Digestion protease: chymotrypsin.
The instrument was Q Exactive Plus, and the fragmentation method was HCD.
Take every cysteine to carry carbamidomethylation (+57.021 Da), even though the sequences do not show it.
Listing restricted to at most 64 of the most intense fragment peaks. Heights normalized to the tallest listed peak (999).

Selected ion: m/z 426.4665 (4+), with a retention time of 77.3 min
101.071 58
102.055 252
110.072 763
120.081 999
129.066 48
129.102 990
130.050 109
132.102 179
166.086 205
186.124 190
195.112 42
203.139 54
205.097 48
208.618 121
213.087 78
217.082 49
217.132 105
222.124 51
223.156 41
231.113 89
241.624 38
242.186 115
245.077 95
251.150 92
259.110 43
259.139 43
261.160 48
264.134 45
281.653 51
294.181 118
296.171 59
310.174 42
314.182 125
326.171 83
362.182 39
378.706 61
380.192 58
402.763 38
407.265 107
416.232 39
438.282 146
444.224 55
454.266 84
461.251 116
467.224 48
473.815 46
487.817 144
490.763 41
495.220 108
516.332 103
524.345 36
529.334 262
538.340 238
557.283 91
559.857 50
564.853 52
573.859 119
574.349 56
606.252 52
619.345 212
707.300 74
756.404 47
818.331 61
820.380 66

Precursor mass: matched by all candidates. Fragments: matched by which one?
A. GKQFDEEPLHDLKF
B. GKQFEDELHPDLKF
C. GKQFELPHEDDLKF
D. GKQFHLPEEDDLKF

Option B: GKQFEDELHPDLKF.

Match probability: 99%
Peak annotations:
120.081	Imm-F
110.072	Imm-H
102.055	Imm-E
619.345	y5
166.086	y1
186.124	b2
314.182	b3
294.181	y2
461.251	b4
242.186	LK internal
495.220	DELH internal
407.265	y3
245.077	ED internal
251.150	LH internal
557.283	y9++
454.266	PDLK internal
326.171	PDL internal
213.087	PD internal
378.706	y6++
296.171	b3-H2O
101.071	Imm-Q
380.192	ELH internal
444.224	b4-NH3
222.124	b4-H2O++
217.082	ED-CO internal
756.404	y6
310.174	y5++
490.763	y8-H2O++
223.156	LH-CO internal
362.182	ELH-H2O internal